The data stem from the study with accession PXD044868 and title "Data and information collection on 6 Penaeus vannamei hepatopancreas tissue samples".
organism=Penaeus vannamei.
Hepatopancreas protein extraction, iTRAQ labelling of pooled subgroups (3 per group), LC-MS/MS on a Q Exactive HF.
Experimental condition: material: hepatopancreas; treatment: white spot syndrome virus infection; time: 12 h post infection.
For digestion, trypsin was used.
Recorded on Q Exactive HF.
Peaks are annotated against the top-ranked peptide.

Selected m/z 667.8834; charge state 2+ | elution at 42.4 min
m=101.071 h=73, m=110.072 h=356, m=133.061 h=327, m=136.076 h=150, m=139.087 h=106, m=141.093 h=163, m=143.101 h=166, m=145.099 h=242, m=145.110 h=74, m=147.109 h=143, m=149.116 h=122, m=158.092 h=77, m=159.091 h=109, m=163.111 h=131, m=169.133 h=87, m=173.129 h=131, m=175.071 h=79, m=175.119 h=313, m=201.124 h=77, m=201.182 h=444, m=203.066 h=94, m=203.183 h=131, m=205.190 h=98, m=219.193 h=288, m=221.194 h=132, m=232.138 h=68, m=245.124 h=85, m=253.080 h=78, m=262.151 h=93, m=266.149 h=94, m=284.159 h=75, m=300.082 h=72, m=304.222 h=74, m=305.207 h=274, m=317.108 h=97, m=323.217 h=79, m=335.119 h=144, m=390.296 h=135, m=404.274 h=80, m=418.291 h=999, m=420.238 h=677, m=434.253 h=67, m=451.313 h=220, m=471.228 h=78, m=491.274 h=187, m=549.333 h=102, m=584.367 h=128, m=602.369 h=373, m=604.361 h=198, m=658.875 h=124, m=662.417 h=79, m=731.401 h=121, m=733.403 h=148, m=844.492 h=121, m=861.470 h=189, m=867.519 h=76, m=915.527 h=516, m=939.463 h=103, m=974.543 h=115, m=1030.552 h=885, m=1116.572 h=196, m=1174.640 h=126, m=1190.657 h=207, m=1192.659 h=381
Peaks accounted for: 175.12 [y1 +R], 262.15 [y2 +S], 602.37 [y5 +QLV], 731.40 [y6 +E], 844.49 [y7 +L], 915.53 [y8 +A], 420.24 [b1 +(+304.21)-D], 491.27 [b2 +A], 604.36 [b3 +L], 733.40 [b4 +E], 861.47 [b5 +Q], 974.54 [b6 +L], 158.09 [y1-NH3], 245.12 [y2-NH3], 658.88 [parent-H2O(2+)], 101.07 [imm. Q]
Ranking:
* (+304.21)-DALEQLVSR, probability 99%
Mods: an iTRAQ 8-plex tag on the N-terminus; Cleavages seen: 8 of 8; From protein: ubiquitinyl hydrolase 1 (C7M84_019904, A0A423SDI8); Species: Penaeus vannamei; Precursor neutral mass: 1333.752 Da